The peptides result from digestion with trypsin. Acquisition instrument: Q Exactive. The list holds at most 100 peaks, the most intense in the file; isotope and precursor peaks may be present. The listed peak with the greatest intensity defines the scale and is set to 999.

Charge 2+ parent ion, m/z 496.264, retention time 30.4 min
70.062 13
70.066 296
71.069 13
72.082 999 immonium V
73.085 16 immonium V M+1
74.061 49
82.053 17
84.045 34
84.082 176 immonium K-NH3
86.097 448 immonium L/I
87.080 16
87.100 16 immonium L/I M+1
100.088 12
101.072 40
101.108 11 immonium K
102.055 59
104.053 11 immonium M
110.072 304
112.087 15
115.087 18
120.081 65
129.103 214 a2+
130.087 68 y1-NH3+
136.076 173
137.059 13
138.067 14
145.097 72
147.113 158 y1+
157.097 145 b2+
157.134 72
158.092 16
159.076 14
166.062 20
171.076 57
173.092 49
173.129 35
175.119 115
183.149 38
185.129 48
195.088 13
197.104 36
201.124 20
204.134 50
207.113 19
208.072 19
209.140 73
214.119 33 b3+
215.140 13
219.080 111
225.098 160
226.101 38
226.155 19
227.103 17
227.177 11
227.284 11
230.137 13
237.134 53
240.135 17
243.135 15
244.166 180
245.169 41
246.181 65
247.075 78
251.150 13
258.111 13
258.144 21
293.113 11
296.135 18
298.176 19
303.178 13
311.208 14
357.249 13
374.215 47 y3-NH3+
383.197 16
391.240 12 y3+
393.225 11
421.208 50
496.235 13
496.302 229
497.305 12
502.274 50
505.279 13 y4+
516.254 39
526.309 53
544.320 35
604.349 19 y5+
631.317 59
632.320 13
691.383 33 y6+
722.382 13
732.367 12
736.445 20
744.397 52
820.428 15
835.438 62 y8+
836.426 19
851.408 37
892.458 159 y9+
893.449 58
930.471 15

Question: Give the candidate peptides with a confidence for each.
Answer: VGGSSVNMLK (99%)
Probably mixed in: DMLEQAAGR/2 at m/z 495.74, with 175.12 y1+, 247.08 b2+, 303.18 y3+, 502.27 y5+, 631.32 y6+, 744.40 y7+